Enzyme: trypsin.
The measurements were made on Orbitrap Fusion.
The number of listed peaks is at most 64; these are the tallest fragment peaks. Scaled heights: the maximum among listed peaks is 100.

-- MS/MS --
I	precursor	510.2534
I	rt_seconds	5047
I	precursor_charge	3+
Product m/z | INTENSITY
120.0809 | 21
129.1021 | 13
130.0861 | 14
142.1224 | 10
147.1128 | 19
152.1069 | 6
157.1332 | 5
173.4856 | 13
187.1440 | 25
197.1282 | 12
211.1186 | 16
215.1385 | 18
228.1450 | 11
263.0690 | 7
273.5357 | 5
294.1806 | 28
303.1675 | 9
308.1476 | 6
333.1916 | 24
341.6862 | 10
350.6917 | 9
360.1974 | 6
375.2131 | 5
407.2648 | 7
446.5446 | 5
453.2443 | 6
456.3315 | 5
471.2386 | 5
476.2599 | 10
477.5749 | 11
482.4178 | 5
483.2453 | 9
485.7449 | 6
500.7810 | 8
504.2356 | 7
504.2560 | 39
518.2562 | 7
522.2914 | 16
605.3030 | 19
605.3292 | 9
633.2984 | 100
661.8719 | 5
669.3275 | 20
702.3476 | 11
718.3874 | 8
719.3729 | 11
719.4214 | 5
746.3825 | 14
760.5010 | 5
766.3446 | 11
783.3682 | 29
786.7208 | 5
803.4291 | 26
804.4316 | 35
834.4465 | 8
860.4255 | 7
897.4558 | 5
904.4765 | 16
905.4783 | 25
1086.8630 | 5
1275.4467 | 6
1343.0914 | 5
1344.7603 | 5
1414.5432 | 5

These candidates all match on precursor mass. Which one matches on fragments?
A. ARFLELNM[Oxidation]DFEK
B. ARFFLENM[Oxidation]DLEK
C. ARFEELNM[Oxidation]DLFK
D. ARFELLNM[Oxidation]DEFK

C. b and y ions matched to peaks: 3 for A, 5 for B, 13 for C and 5 for D.

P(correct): 99%
Fragment matches: imm F (120.0809), y1-H2O (129.1021), y1-NH3 (130.0861), y1 (147.1128), b2-NH3 (211.1186), b2 (228.1450), internal M[Oxidation]D (263.0690), y2 (294.1806), b5-H2O²⁺ (308.1476), b3 (375.2131), y3 (407.2648), a4 (476.2599), b8²⁺ (504.2356), b4 (504.2560), y4 (522.2914), a5 (605.3030), y5-CH4SO (605.3292), b5 (633.2984), y5 (669.3275), a6 (718.3874), y6-CH4SO (719.3729), b6 (746.3825), y6-NH3 (766.3446), y6 (783.3682), b7 (860.4255)